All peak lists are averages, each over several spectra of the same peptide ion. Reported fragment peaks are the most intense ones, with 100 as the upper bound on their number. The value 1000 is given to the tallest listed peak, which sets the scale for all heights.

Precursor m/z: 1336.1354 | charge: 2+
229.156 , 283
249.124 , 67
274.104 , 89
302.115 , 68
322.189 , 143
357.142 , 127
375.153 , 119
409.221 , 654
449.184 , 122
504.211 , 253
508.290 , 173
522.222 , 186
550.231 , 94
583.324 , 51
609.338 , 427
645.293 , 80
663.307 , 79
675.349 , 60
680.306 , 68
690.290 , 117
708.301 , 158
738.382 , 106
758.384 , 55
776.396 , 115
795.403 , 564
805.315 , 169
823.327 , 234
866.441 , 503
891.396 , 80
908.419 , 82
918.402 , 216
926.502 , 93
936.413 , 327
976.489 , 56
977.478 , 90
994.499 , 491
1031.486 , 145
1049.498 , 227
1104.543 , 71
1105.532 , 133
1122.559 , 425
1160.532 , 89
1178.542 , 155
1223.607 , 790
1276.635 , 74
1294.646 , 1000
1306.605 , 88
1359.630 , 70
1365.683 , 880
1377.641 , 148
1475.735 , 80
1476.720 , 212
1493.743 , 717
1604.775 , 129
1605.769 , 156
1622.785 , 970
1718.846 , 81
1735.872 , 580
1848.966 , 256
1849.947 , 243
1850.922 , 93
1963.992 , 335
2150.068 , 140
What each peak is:
ion	m/z
y2 +FR	322.19
y3 +S	409.22
y4 +V	508.29
y5 +T	609.34
y6 +E	738.38
y7 +G	795.40
y8 +A	866.44
y9 +Q	994.50
y10 +Q	1122.56
y11 +T	1223.61
y12 +A	1294.65
y13 +A	1365.68
y14 +Q	1493.74
y15 +E	1622.79
y16 +L	1735.87
y17 +L	1848.97
y18 +D	1963.99
y19 +W	2150.07
b3 +SGE	274.10
b4 +T	375.15
b5 +F	522.22
b6 +W	708.30
b7 +D	823.33
b8 +L	936.41
b9 +L	1049.50
b10 +E	1178.54
b11 +Q	1306.61
b12 +A	1377.64
y9-H2O	976.49
y9-NH3	977.48
y10-H2O	1104.54
y10-NH3	1105.53
y12-H2O	1276.64
y14-H2O	1475.74
y14-NH3	1476.72
y15-H2O	1604.78
y15-NH3	1605.77
y16-NH3	1718.85
b4-H2O	357.14
b5-H2O	504.21
b6-H2O	690.29
b7-H2O	805.32
b8-H2O	918.40
b9-H2O	1031.49
b10-H2O	1160.53
b12-H2O	1359.63
a6	680.31
a8	908.42
internal-TF	249.12
internal-WD	302.12
internal-FWD	449.18
internal-TFWD	550.23
y17 isotope	1849.95
y17 2nd isotope	1850.92
Leading candidate: SGETFWDLLEQAATQQAGETVSFR (confident, 99%)
Modified residues: none | Molecular formula: C117H175N31O41 | Intensity explained: 94%

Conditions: The sample originates from Escherichia coli. Precursors were fragmented using HCD.